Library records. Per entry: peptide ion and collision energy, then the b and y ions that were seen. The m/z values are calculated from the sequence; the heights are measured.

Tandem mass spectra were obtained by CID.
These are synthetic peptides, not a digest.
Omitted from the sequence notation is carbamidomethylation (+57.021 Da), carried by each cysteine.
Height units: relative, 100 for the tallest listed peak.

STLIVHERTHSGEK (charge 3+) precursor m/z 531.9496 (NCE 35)
167.092, 1% [y3^2+]
189.087, 9% [b2]
210.608, 1% [y4^2+]
276.155, 1% [y2]
279.138, 1% [y5^2+]
302.171, 9% [b3]
326.195, 1% [b6^2+]
329.661, 1% [y6^2+]
333.177, 1% [y3]
407.712, 6% [y7^2+]
415.255, 7% [b4]
420.209, 3% [y4]
468.767, 2% [b8^2+]
472.233, 10% [y8^2+]
514.324, 16% [b5]
540.763, 21% [y9^2+]
557.268, 1% [y5]
587.820, 2% [b10^2+]
590.297, 72% [y10^2+]
646.839, 100% [y11^2+]
651.382, 4% [b6]
658.315, 4% [y6]
659.847, 3% [b12^2+]
724.368, 27% [b13^2+]
753.905, 8% [y13^2+]
780.425, 2% [b7]
814.417, 1% [y7]
936.526, 1% [b8]
943.459, 1% [y8]
1037.574, 1% [b9]
1080.518, 1% [y9]
1174.633, 1% [b10]
1179.587, 1% [y10]

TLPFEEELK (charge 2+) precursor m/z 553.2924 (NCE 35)
215.139, 10% [b2]
260.197, 1% [y2]
312.192, 1% [b3]
389.239, 1% [y3]
446.227, 100% [y7^2+]
459.260, 1% [b4]
502.769, 1% [y8^2+]
518.282, 1% [y4]
588.303, 1% [b5]
647.325, 1% [y5]
717.345, 1% [b6]
794.393, 1% [y6]
846.388, 1% [b7]
891.446, 44% [y7]
959.472, 1% [b8]

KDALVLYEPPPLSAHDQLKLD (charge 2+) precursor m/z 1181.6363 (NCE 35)
375.224, 1% [y3]
428.250, 1% [b4]
488.308, 1% [y4]
527.319, 8% [b5]
563.811, 1% [b10^2+]
570.306, 1% [y10^2+]
612.337, 2% [b11^2+]
616.366, 3% [y5]
640.403, 9% [b6]
667.359, 1% [y12^2+]
712.395, 1% [b13^2+]
715.886, 2% [y13^2+]
731.393, 2% [y6]
780.407, 1% [y14^2+]
803.466, 17% [b7]
816.443, 3% [b15^2+]
861.938, 1% [y15^2+]
868.452, 7% [y7]
918.481, 1% [y16^2+]
932.509, 100% [b8]
937.986, 2% [b17^2+]
939.489, 4% [y8]
968.015, 2% [y17^2+]
994.528, 8% [b18^2+]
1024.557, 2% [y18^2+]
1026.521, 5% [y9]
1029.562, 7% [b9]
1058.575, 18% [b19^2+]
1060.075, 13% [y19^2+]
1115.118, 26% [b20^2+]
1117.589, 6% [y20^2+]
1126.614, 2% [b10]
1139.605, 1% [y10]

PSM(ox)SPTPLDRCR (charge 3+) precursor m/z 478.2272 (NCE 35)
168.078, 1% [y2^2+]
175.119, 4% [y1]
185.092, 7% [b2]
246.129, 13% [y3^2+]
332.127, 5% [b3]
335.150, 2% [y2]
360.185, 1% [y5^2+]
408.711, 4% [y6^2+]
419.159, 5% [b4]
459.235, 4% [y7^2+]
491.251, 4% [y3]
507.761, 33% [y8^2+]
516.212, 1% [b5]
551.277, 39% [y9^2+]
606.278, 1% [y4]
617.260, 14% [b6]
624.795, 45% [y10^2+]
629.781, 3% [b11^2+]
668.311, 100% [y11^2+]
714.313, 1% [b7]
719.362, 1% [y5]
816.414, 2% [y6]
827.397, 1% [b8]
917.462, 1% [y7]
942.424, 3% [b9]
1101.547, 1% [y9]

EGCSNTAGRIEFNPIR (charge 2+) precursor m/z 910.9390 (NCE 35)
288.203, 1% [y2]
347.102, 2% [b3]
385.256, 9% [y3]
434.134, 2% [b4]
467.196, 1% [b9^2+]
499.299, 5% [y4]
522.801, 2% [y8^2+]
523.738, 2% [b10^2+]
548.177, 1% [b5]
551.312, 2% [y9^2+]
588.259, 2% [b11^2+]
637.354, 3% [y11^2+]
646.367, 41% [y5]
649.225, 2% [b6]
661.793, 3% [b12^2+]
694.376, 3% [y12^2+]
718.815, 4% [b13^2+]
720.262, 4% [b7]
737.892, 5% [y13^2+]
767.341, 3% [b14^2+]
775.410, 13% [y6]
777.283, 5% [b8]
817.907, 8% [y14^2+]
846.418, 100% [y15^2+]
888.494, 85% [y7]
933.384, 7% [b9]
1044.595, 2% [y8]
1046.468, 8% [b10]
1101.616, 3% [y9]
1172.653, 1% [y10]
1175.511, 37% [b11]
1273.701, 2% [y11]
1322.579, 6% [b12]
1387.744, 1% [y12]
1436.622, 18% [b13]
1474.776, 1% [y13]
1533.675, 1% [b14]
1646.759, 22% [b15]
1691.828, 1% [y15]

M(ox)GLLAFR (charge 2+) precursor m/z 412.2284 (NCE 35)
175.119, 3% [y1]
205.064, 20% [b2]
310.200, 1% [y5^2+]
318.148, 62% [b3]
322.187, 17% [y2]
338.711, 1% [y6^2+]
393.224, 52% [y3]
431.232, 13% [b4]
502.269, 7% [b5]
506.309, 100% [y4]
619.393, 11% [y5]
649.338, 3% [b6]
676.414, 8% [y6]

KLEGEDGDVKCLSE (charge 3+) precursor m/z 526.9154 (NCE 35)
148.060, 1% [y1]
186.118, 1% [b3^2+]
235.092, 10% [y2]
242.186, 1% [b2]
279.150, 1% [b5^2+]
318.655, 1% [y5^2+]
348.177, 1% [y3]
365.174, 1% [b7^2+]
368.189, 3% [y6^2+]
371.229, 1% [b3]
422.688, 4% [b8^2+]
425.702, 1% [y7^2+]
428.250, 1% [b4]
454.213, 1% [y8^2+]
472.222, 13% [b9^2+]
508.207, 3% [y4]
511.727, 1% [y9^2+]
536.269, 1% [b10^2+]
557.293, 1% [b5]
576.248, 1% [y10^2+]
604.759, 1% [y11^2+]
616.285, 3% [b11^2+]
636.302, 14% [y5]
669.280, 1% [y12^2+]
672.827, 67% [b12^2+]
716.343, 100% [b13^2+]
725.822, 1% [y13^2+]
729.341, 1% [b7]
735.371, 2% [y6]
844.368, 8% [b8]
850.398, 1% [y7]
907.419, 1% [y8]
943.437, 3% [b9]
1071.532, 1% [b10]

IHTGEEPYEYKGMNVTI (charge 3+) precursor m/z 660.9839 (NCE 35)
205.113, 1% [b4^2+]
233.150, 8% [y2]
251.150, 1% [b2]
332.218, 2% [y3]
334.156, 1% [b6^2+]
352.198, 1% [b3]
381.713, 1% [y7^2+]
409.219, 1% [b4]
446.261, 4% [y4]
463.244, 1% [y8^2+]
464.214, 2% [b8^2+]
527.766, 2% [y9^2+]
528.735, 6% [b9^2+]
538.262, 2% [b5]
577.301, 2% [y5]
610.267, 5% [b10^2+]
634.323, 5% [y6]
667.305, 1% [b6]
674.314, 4% [b11^2+]
702.825, 1% [b12^2+]
722.345, 1% [y12^2+]
762.418, 1% [y7]
764.357, 1% [b7]
768.345, 18% [b13^2+]
815.377, 1% [y14^2+]
825.367, 16% [b14^2+]
865.901, 5% [y15^2+]
874.901, 100% [b15^2+]
925.425, 67% [b16^2+]
925.481, 67% [y8]
927.421, 3% [b8]
934.430, 1% [y16^2+]
1054.524, 1% [y9]
1056.463, 1% [b9]
1217.587, 1% [y10]
1219.527, 1% [b10]

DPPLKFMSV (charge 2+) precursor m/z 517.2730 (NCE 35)
205.118, 21% [y2]
213.087, 24% [b2]
276.163, 3% [b5^2+]
306.165, 1% [y5^2+]
310.140, 6% [b3]
336.159, 3% [y3]
349.697, 1% [b6^2+]
362.707, 1% [y6^2+]
411.233, 94% [y7^2+]
415.217, 3% [b7^2+]
423.224, 17% [b4]
458.733, 42% [b8^2+]
459.760, 39% [y8^2+]
483.227, 4% [y4]
551.319, 5% [b5]
611.322, 12% [y5]
698.387, 4% [b6]
724.406, 8% [y6]
821.459, 100% [y7]
829.428, 39% [b7]
916.460, 25% [b8]
918.512, 1% [y8]

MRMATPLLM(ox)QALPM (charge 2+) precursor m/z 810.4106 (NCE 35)
247.111, 19% [y2]
288.149, 1% [b2]
360.195, 4% [y3]
401.209, 1% [b7^2+]
419.189, 1% [b3]
431.232, 1% [y4]
457.751, 1% [b8^2+]
490.226, 3% [b4]
531.269, 1% [b9^2+]
559.291, 1% [y5]
591.274, 21% [b5]
595.298, 2% [b10^2+]
630.817, 21% [b11^2+]
687.359, 57% [b12^2+]
688.327, 4% [b6]
706.326, 4% [y6]
735.885, 5% [b13^2+]
744.890, 1% [y13^2+]
801.411, 11% [b7]
819.410, 1% [y7]
914.495, 10% [b8]
932.494, 1% [y8]
1029.547, 20% [y9]
1061.530, 5% [b9]
1130.595, 4% [y10]
1189.589, 2% [b10]
1201.632, 1% [y11]
1260.626, 8% [b11]
1332.672, 1% [y12]
1373.710, 100% [b12]
1470.763, 1% [b13]

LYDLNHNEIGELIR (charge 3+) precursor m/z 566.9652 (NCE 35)
175.119, 1% [y1]
201.147, 1% [y3^2+]
265.668, 1% [y4^2+]
277.155, 7% [b2]
288.203, 2% [y2]
294.179, 1% [y5^2+]
350.721, 2% [y6^2+]
378.687, 1% [b6^2+]
392.182, 4% [b3]
401.287, 4% [y3]
415.243, 1% [y7^2+]
435.709, 1% [b7^2+]
472.264, 1% [y8^2+]
500.230, 9% [b8^2+]
505.266, 1% [b4]
530.330, 4% [y4]
540.793, 2% [y9^2+]
556.772, 13% [b9^2+]
585.283, 1% [b10^2+]
587.351, 43% [y5]
597.815, 7% [y10^2+]
619.309, 1% [b5]
649.804, 3% [b11^2+]
654.357, 9% [y11^2+]
700.435, 8% [y6]
706.346, 2% [b12^2+]
711.870, 100% [y12^2+]
756.367, 1% [b6]
762.888, 1% [b13^2+]
793.402, 17% [y13^2+]
829.478, 1% [y7]
870.410, 1% [b7]
943.521, 1% [y8]
999.453, 7% [b8]
1080.580, 1% [y9]
1112.537, 1% [b9]
1169.559, 1% [b10]
1298.601, 1% [b11]
1411.685, 1% [b12]

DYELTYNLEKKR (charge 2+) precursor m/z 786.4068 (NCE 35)
279.098, 17% [b2]
303.214, 8% [y2]
394.243, 2% [y6^2+]
408.140, 25% [b3]
431.309, 25% [y3]
475.775, 6% [y7^2+]
521.224, 6% [b4]
526.298, 17% [y8^2+]
560.352, 19% [y4]
582.840, 46% [y9^2+]
622.272, 9% [b5]
635.304, 1% [b10^2+]
647.362, 31% [y10^2+]
673.436, 20% [y5]
699.351, 2% [b11^2+]
728.893, 100% [y11^2+]
787.478, 1% [y6]
899.378, 1% [b7]
950.542, 76% [y7]
1012.462, 6% [b8]
1051.589, 91% [y8]
1141.505, 4% [b9]
1164.674, 26% [y9]
1269.600, 1% [b10]
1293.716, 7% [y10]
1397.695, 21% [b11]